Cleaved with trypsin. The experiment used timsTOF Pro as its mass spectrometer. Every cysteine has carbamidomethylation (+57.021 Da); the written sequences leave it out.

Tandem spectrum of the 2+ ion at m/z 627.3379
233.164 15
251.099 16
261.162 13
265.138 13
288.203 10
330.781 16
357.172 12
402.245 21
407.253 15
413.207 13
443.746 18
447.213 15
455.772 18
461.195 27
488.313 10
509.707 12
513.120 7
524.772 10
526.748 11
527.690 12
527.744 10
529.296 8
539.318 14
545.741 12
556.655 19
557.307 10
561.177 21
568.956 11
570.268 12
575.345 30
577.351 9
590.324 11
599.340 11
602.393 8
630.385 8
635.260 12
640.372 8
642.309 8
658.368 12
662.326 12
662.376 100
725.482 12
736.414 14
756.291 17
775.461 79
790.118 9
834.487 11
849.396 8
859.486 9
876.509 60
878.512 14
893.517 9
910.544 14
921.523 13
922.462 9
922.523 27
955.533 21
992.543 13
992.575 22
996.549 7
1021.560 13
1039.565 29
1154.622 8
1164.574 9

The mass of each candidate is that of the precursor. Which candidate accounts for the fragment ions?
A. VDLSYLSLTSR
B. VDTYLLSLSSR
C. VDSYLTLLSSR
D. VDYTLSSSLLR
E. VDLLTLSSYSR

(D)
Totals of matched b and y ions: 3 for A, 5 for B, 4 for C, 7 for D and 3 for E.

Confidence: 0.99
Annotation:
y(2): 288.20
b(4)-H2O: 461.20
y(4): 488.31
y(5): 575.35
y(6): 662.38
y(7): 775.46
y(8)-NH3: 859.49
y(8): 876.51
y(9)-H2O: 1021.56
y(9): 1039.57